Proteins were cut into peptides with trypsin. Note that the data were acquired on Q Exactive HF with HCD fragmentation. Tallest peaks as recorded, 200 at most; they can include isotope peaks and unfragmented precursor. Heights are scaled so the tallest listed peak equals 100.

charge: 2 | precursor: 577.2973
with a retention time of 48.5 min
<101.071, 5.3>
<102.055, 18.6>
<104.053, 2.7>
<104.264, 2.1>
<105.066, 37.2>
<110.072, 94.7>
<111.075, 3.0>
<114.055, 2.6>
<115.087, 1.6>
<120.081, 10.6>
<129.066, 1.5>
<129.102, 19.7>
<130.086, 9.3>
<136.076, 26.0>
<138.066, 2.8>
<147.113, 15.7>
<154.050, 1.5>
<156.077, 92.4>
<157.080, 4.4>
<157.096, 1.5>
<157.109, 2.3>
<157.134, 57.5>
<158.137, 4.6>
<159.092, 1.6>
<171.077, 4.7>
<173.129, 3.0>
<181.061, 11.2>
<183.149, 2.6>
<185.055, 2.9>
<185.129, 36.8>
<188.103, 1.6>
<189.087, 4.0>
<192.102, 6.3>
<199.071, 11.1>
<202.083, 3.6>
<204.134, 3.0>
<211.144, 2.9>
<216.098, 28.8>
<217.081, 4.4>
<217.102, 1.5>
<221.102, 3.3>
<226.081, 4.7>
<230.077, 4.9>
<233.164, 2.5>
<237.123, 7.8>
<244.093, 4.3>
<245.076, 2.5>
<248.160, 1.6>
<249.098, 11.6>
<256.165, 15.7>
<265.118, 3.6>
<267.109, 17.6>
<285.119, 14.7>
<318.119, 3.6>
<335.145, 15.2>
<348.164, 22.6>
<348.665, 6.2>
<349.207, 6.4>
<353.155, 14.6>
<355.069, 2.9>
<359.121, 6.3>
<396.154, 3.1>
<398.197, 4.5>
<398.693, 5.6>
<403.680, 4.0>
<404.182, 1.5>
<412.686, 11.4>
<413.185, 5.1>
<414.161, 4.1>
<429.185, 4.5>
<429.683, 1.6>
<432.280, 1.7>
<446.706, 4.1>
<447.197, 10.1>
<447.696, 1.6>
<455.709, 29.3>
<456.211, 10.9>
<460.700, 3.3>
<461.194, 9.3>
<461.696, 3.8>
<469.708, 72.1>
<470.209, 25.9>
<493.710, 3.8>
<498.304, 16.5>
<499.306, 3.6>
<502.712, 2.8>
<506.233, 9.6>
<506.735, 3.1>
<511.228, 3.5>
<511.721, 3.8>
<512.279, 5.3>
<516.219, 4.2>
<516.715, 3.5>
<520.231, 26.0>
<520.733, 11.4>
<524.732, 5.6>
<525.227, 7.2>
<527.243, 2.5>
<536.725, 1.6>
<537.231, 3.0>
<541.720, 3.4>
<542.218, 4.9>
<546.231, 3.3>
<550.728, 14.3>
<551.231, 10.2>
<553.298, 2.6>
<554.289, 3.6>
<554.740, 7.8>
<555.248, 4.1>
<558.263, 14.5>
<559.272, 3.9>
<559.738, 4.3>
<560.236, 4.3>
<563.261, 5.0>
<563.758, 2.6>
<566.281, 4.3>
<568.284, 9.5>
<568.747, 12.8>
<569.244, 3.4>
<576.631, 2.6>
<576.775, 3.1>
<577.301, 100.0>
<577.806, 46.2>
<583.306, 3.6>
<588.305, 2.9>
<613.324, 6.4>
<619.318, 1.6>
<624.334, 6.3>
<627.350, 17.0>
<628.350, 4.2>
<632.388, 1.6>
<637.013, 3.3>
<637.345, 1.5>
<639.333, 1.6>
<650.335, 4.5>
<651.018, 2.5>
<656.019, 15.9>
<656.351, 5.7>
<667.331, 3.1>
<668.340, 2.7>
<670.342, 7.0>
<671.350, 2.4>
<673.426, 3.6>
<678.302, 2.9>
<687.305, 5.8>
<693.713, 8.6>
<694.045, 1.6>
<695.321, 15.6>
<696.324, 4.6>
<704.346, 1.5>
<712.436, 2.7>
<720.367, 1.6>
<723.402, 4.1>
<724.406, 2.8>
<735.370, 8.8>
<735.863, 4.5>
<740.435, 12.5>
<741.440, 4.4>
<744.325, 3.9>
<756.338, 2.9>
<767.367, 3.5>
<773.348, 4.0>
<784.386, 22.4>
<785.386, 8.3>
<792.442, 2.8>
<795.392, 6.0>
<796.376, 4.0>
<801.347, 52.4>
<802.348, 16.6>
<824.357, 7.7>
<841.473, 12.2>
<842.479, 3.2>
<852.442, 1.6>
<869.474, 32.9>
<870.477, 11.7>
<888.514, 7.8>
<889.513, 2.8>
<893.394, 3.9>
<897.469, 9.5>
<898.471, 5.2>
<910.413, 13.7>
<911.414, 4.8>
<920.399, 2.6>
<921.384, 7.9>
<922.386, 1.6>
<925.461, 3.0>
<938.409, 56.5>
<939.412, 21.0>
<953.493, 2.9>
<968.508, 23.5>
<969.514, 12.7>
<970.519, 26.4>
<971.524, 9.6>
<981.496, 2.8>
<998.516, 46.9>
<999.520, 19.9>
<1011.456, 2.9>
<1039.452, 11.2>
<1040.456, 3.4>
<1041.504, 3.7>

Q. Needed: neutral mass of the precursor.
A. (m/z − 1.00728) × 2 = 1152.580 Da.

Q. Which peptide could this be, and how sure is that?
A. RILDEIEEH, 0.98

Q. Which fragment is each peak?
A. 102.055 is imm(E), 110.072 is imm(H), 111.075 is imm(H) iso1, 138.066 is y_1-H2O, 156.077 is y_1, 157.080 is y_1 iso1, 267.109 is y_2-H2O, 285.119 is y_2, 396.154 is y_3-H2O, 414.161 is y_3, 498.304 is b_4, 499.306 is b_4 iso1, 527.243 is y_4, 577.301 is prec++, 577.806 is prec++ iso1, 627.350 is b_5, 628.350 is b_5 iso1, 712.436 is a_6, 723.402 is b_6-NH3, 724.406 is b_6-NH3 iso1, 740.435 is b_6, 741.440 is b_6 iso1, 852.442 is b_7-NH3, 869.474 is b_7, 870.477 is b_7 iso1, 970.519 is a_8, 971.524 is a_8 iso1, 981.496 is b_8-NH3, 998.516 is b_8, 999.520 is b_8 iso1

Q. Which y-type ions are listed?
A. y1, y2, y3 and y4.

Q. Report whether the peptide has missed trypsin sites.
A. 1 left uncut: after R1.

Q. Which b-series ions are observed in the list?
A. b4, b5, b6, b7 and b8.